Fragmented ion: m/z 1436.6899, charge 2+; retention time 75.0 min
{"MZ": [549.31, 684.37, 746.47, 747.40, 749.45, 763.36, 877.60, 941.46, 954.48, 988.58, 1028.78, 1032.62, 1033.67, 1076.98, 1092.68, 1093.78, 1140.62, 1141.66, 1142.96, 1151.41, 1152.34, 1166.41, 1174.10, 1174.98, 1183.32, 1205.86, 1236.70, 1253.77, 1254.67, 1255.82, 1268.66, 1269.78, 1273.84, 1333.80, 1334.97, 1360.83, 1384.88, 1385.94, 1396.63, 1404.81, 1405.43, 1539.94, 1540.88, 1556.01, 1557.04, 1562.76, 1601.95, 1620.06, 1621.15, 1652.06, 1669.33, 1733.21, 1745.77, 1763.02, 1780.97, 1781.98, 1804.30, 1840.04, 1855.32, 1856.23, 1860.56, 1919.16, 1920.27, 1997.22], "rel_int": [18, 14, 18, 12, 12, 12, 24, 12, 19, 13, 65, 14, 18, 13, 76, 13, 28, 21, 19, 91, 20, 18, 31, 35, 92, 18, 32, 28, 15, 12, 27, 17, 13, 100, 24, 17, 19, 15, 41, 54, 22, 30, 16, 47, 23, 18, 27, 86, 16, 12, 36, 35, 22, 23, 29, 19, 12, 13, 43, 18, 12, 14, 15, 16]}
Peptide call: YC[+71.0371]GIPGEYWLGNDKISQLTNM[+15.9949]GPTK
Match confidence: 0.35
Could also be: none of these, probability 0.65
Measured neutral mass: 2871.365 Da
Peak identities:
549.31  y5
746.47  y7-H2O
763.36  a7
877.60  y8
954.48  b8
988.58  y9-NH3
1092.68  y10
1093.78  y10 iso1
1140.62  b9
1141.66  b9 iso1
1183.32  y21++
1205.86  y11
1253.77  b10
1254.67  b10 iso1
1333.80  y12
1334.97  y12 iso1
1539.94  b13
1540.88  b13 iso1
1562.76  y14
1601.95  y15-H2O
1620.06  y15
1621.15  y15 iso1
1733.21  y16
1763.02  b15-H2O
1780.97  b15
1781.98  b15 iso1
1840.04  a16
1919.16  y17
1920.27  y17 iso1

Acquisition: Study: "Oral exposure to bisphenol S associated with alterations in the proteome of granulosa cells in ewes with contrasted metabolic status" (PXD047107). Organism: Ovis aries. The study examines how chronic oral bisphenol S exposure (0 or 50 µg/kg/day) affects the granulosa cell proteome of ewes on restricted or well-fed diets, in a 2x2 design with 4 pooled biological replicates per group. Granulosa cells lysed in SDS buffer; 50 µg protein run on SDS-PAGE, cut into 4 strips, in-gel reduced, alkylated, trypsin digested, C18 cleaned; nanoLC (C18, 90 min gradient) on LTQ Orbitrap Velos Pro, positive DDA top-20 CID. Experimental condition: strain: Ile-de-France; material: granulosa cells from preovulatory follicles; fraction: gel band 2. Proteins were digested with trypsin. Measured on LTQ Orbitrap Velos. MS2 resolution: low (0.5 m/z tolerance).